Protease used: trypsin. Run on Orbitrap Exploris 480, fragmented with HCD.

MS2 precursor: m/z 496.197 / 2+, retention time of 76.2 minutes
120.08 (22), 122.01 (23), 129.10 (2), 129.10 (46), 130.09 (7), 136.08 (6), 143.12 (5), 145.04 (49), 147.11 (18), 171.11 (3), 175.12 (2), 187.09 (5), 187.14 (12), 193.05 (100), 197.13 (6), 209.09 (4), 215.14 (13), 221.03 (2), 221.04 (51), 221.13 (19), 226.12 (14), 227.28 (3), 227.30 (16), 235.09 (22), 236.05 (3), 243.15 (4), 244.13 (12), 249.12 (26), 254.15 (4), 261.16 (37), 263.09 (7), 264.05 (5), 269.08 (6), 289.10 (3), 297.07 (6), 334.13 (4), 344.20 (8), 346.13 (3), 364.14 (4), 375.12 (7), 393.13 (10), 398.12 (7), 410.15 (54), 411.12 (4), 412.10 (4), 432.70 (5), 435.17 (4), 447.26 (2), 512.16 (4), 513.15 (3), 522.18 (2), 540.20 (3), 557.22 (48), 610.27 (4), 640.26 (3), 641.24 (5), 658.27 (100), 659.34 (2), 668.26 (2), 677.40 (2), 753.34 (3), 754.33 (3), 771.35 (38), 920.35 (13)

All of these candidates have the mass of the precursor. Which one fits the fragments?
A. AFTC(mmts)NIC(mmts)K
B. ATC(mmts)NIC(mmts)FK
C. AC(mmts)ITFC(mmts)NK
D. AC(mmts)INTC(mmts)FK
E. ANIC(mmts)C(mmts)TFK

Selected: C, AC(mmts)ITFC(mmts)NK. b and y ion matches: 2 for A, 3 for B, 10 for C, 6 for D and 2 for E.

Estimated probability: 0.99
Identified fragments: [(147.11, "y1"), (261.16, "y2"), (410.15, "y3"), (557.22, "y4"), (658.27, "y5"), (771.35, "y6"), (920.35, "y7"), (221.04, "b2"), (334.13, "b3"), (435.17, "b4"), (129.10, "y1-18"), (130.09, "y1-17"), (243.15, "y2-18"), (244.13, "y2-17"), (393.13, "y3-17"), (540.20, "y4-17"), (640.26, "y5-18"), (641.24, "y5-17"), (753.34, "y6-18"), (754.33, "y6-17"), (193.05, "a2"), (187.14, "int(IT-28)"), (197.13, "int(IT-18)"), (215.14, "int(IT)"), (221.13, "int(TF-28)"), (235.09, "int(C(mmts)I-28)"), (236.05, "int(C(mmts)N-28)"), (249.12, "int(TF)"), (263.09, "int(C(mmts)I)"), (264.05, "int(C(mmts)N)"), (269.08, "int(FC(mmts)-28)"), (297.07, "int(FC(mmts))"), (346.13, "int(C(mmts)IT-18)"), (364.14, "int(C(mmts)IT)"), (398.12, "int(TFC(mmts))"), (411.12, "int(FC(mmts)N)"), (512.16, "int(TFC(mmts)N)"), (120.08, "imm. F")]